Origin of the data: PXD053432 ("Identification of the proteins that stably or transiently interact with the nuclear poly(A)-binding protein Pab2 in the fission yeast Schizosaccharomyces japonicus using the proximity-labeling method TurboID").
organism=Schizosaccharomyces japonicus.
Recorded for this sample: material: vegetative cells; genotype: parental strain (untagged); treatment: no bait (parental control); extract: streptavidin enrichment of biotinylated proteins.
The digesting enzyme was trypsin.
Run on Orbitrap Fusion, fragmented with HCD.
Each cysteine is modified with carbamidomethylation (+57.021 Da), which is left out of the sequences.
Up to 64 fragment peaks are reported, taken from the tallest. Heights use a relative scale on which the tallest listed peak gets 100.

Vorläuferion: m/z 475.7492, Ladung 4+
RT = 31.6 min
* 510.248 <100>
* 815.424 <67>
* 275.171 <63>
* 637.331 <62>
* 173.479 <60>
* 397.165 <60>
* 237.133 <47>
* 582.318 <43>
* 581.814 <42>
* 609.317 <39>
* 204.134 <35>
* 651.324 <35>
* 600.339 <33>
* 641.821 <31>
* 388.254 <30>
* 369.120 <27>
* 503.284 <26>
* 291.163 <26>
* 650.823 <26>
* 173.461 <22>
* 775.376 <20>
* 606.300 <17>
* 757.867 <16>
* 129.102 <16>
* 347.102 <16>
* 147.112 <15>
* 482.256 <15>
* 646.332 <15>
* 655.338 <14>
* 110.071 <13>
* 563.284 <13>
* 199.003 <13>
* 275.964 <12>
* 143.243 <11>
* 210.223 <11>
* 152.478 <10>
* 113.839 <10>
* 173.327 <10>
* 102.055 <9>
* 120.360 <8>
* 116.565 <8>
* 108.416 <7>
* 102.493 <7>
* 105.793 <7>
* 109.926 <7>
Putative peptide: VHCLVEPIHGSAPDIAGK, very high
Modifications: only the fixed ones
Chemical formula: C83H134N24O25S
Calculated monoisotopic mass: 1898.9673 Da
Mass error: +0.2 ppm
Matched intensity: 71%
Cleavages seen: 12 of 17
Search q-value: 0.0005
Organism: Schizosaccharomyces japonicus
Measured neutral mass: 1898.968 Da
Residues whose order the peaks leave open: V1-H2, P7-H9, G10-A12
Labelled peaks:
* 102.055 = Imm-E
* 110.071 = Imm-H
* 129.102 = y1-H2O
* 147.112 = y1
* 204.134 = y2
* 237.133 = b2
* 275.171 = y3
* 388.254 = y4
* 397.165 = b3
* 482.256 = a4
* 503.284 = y5
* 510.248 = b4
* 581.814 = y12^2
* 582.318 = y6-H2O
* 600.339 = y6
* 606.300 = b11-H2O^2
* 609.317 = b5
* 637.331 = y13-H2O^2
* 641.821 = b12-H2O^2
* 646.332 = y13^2
* 650.823 = b12^2
* 651.324 = b12^2 M+1
* 815.424 = y9